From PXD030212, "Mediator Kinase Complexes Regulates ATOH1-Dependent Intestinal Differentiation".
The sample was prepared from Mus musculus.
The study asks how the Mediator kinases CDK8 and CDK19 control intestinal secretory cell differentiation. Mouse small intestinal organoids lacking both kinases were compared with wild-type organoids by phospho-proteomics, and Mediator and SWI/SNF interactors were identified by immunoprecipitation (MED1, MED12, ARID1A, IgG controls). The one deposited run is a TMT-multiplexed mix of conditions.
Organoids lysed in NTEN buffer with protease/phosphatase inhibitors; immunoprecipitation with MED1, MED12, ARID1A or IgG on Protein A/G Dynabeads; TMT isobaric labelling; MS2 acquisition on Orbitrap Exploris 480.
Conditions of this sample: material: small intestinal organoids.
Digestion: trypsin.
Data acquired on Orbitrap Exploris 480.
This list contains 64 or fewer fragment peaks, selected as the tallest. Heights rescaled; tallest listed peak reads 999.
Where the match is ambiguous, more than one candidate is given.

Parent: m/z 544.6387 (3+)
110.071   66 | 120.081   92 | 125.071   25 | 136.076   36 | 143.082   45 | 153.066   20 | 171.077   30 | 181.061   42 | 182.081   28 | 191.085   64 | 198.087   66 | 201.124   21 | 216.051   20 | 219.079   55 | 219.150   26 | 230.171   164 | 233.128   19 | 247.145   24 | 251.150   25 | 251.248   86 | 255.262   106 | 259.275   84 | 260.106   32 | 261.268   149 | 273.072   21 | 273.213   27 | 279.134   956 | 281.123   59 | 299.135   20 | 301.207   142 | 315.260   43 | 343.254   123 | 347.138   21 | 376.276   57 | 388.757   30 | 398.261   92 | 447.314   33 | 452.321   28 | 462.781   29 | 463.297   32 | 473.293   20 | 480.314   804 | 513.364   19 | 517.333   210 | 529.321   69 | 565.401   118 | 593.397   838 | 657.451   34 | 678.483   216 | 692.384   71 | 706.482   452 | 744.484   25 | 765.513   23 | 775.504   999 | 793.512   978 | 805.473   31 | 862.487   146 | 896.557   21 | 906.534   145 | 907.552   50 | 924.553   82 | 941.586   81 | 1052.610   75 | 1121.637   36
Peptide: [+229.1629]-IHLISMQSTIPY (prob. 0.99)
Mods: a TMT 6/10/11-plex tag on the N-terminus
Chemical formula: C72[13C]4H123N16[15N]O20S
Monoisotopic mass: 1630.8956 Da
Mass error: -0.8 ppm
Backbone bonds with an ion: 9 of 11
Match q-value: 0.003
Protein: Fibrinogen gamma chain (Fgg, Q8VCM7)
Location: 258-269
Taxon: Mus musculus
Peptide ends: one end was not made by the enzyme
Interpreted peaks:
110.071   66 [imm(H)] | 120.081   92 [?] | 125.071   25 [?] | 136.076   36 [imm(Y)] | 143.082   45 [?] | 153.066   20 [?] | 171.077   30 [?] | 181.061   42 [?] | 182.081   28 [y1] | 191.085   64 [SM-CO internal] | 198.087   66 [?] | 201.124   21 [IS internal] | 216.051   20 [?] | 219.079   55 [SM internal] | 219.150   26 [?] | 230.171   164 [whole tag] | 233.128   19 [?] | 247.145   24 [?] | 251.150   25 [HL internal] | 251.248   86 [?] | 255.262   106 [?] | 259.275   84 [?] | 260.106   32 [MQ internal] | 261.268   149 [?] | 273.072   21 [?] | 273.213   27 [?] | 279.134   956 [y2] | 281.123   59 [?] | 299.135   20 [?] | 301.207   142 [?] | 315.260   43 [a1] | 343.254   123 [b1] | 347.138   21 [SMQ internal] | 376.276   57 [?] | 388.757   30 [?] | 398.261   92 [?] | 447.314   33 [?] | 452.321   28 [a2] | 462.781   29 [b6(2+)] | 463.297   32 [?] | 473.293   20 [?] | 480.314   804 [b2] | 513.364   19 [?] | 517.333   210 [?] | 529.321   69 [?] | 565.401   118 [a3] | 593.397   838 [b3] | 657.451   34 [?] | 678.483   216 [a4] | 692.384   71 [?] | 706.482   452 [b4] | 744.484   25 [?] | 765.513   23 [a5] | 775.504   999 [b5-H2O] | 793.512   978 [b5] | 805.473   31 [?] | 862.487   146 [?] | 896.557   21 [a6] | 906.534   145 [?] | 907.552   50 [?] | 924.553   82 [b6] | 941.586   81 [?] | 1052.610   75 [b7] | 1121.637   36 [b8-H2O]